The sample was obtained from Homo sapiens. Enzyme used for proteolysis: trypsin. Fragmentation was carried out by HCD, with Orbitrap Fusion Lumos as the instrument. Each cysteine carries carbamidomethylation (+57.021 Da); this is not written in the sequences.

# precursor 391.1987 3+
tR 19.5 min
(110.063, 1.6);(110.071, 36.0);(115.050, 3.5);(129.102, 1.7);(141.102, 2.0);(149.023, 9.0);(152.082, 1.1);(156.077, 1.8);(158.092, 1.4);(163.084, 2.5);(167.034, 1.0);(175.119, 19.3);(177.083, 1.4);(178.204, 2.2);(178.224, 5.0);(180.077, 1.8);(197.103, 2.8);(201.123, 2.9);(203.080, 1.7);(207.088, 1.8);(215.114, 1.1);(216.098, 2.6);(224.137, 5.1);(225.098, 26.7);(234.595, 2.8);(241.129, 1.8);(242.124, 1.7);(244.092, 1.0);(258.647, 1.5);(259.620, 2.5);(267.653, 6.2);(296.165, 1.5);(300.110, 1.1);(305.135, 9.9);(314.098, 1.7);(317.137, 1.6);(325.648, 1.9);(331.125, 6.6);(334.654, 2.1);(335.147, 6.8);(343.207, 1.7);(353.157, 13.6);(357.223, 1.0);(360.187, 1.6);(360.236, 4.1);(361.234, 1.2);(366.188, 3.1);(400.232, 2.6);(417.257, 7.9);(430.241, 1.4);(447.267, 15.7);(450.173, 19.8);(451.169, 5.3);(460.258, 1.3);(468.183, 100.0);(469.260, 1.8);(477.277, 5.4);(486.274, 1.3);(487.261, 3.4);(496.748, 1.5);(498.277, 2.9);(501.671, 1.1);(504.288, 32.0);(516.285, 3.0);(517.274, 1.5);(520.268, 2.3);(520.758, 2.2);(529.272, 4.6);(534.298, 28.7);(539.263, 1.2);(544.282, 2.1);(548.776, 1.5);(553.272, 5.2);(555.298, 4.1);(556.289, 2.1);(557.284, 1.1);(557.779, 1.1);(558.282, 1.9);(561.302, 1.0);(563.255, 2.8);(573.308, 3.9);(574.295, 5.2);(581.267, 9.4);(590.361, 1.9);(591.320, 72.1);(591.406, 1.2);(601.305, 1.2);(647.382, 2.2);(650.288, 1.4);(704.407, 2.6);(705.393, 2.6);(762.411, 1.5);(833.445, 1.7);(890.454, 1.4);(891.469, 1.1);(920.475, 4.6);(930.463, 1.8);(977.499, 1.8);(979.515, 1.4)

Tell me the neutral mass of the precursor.
Neutral mass: 1170.574 Da; formula: (m/z − 1.00728) × 3.

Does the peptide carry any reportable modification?
The answer is yes: a diglycine remnant of ubiquitin on K8.

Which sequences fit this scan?
HSQDLSSK(gg)R (prob. 99%)

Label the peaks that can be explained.
Imm-H: 110.071
y1-NH3: 158.092
y1: 175.119
b3++: 177.083
a2: 197.103
int LS: 201.123
b2-H2O: 207.088
int SQ: 216.098
b2: 225.098
b4++: 234.595
int QD: 244.092
y4++: 296.165
b6-H2O++: 325.648
int SQD: 331.125
b6++: 334.654
b3-H2O: 335.147
b3: 353.157
y2-NH3: 400.232
y2: 417.257
b4-H2O: 450.173
b4: 468.183
y3-H2O: 486.274
y3-NH3: 487.261
y3: 504.288
a5: 553.272
b5-H2O: 563.255
y4-H2O: 573.308
y4-NH3: 574.295
b5: 581.267
y4: 591.320
b6-H2O: 650.288
y5: 704.407
y7-NH3: 930.463

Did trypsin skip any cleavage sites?
Zero missed sites.

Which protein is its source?
E3 ubiquitin-protein ligase RNF213 (RNF213, Q63HN8), residues 1182 to 1190.

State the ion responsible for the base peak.
Ion: b4. m/z: 468.183. Corresponds to the first 4 residues (HSQD), charge 1+.

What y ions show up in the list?
y1, y2, y3, y4 and y5.